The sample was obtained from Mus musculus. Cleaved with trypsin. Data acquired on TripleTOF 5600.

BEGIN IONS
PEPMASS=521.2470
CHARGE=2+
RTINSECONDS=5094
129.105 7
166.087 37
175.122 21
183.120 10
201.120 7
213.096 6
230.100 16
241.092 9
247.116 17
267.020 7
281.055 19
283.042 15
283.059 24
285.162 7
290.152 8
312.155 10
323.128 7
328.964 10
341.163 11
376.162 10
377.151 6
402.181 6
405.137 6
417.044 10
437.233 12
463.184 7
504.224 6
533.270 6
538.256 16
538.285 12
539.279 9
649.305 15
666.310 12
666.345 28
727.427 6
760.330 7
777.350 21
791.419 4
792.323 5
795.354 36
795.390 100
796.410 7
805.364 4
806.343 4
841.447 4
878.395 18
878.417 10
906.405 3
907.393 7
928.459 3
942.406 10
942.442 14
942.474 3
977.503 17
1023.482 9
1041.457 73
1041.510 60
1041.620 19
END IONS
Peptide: VM[Oxidation]EQTFDR
Estimated confidence: very strong, 99%
Modified residues: oxidation on M2 | Explained intensity: 26% | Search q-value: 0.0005 | Source protein: Arginase-2, mitochondrial (Arg2, O08691) | Residues: 230-237 | Species: Mus musculus | Stretches of unproven order: none
Matched peaks: y1 (175.12), b2-CH4SO (183.12), b2 (247.12), y2 (290.15), b3-CH4SO (312.16), b3 (376.16), y3 (437.23), y7-NH3++ (463.18), b4 (504.22), y4 (538.26), y5-NH3 (649.31), y5 (666.31), y6-H2O (777.35), y6 (795.35), y7-CH4SO (878.42), y7 (942.41)